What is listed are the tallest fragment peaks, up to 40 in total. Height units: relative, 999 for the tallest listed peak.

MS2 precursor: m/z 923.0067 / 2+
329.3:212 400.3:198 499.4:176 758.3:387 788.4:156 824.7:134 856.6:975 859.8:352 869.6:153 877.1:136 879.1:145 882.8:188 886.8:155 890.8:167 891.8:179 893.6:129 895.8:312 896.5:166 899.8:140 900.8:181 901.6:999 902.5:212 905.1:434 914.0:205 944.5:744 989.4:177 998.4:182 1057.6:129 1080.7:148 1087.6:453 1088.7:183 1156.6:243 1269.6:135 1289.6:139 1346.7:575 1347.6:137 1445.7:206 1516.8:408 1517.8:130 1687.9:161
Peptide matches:
* [+229.1629]-VAVGSDADLVIW[+3.9949]NPR 85%
Modified residues: a TMT 6/10/11-plex tag on the N-terminus and oxidation to kynurenine on W12 | Elemental formula: C79[13C]4H134N21[15N]O25 | Calculated mass: 1843.9995 Da | Error: -0.4 ppm | Backbone bonds with an ion: 9 of 14 | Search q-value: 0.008 | From protein: Dihydropyrimidinase-related protein 4 (Dpysl4, O35098) | Location: 401-415 | Protein's organism: Mus musculus | Precursor neutral mass: 1843.999 Da | Residues the ladder does not order: S5-D6, A7-D8, W12-R15
Peak annotations:
329.3 212 b1
400.3 198 b2
499.4 176 b3
758.3 387 b6
788.4 156 y6
824.7 134 unknown
856.6 975 unknown
859.8 352 unknown
869.6 153 unknown
877.1 136 unknown
879.1 145 unknown
882.8 188 unknown
886.8 155 unknown
890.8 167 unknown
891.8 179 unknown
893.6 129 unknown
895.8 312 unknown
896.5 166 unknown
899.8 140 unknown
900.8 181 unknown
901.6 999 y7
902.5 212 y7 isotope
905.1 434 unknown
914.0 205 prec-H2O++
944.5 744 b8
989.4 177 unknown
998.4 182 unknown
1057.6 129 b9
1080.7 148 unknown
1087.6 453 y9
1088.7 183 y9 isotope
1156.6 243 b10
1269.6 135 b11
1289.6 139 y11
1346.7 575 y12
1347.6 137 y12 isotope
1445.7 206 y13
1516.8 408 y14
1517.8 130 y14 isotope
1687.9 161 unknown

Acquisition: The sample under study is from Mus musculus. Digestion protease: trypsin. How were the spectra acquired? On Orbitrap Fusion Lumos, using CID. Low-resolution MS/MS; allow 0.5 m/z on fragment masses.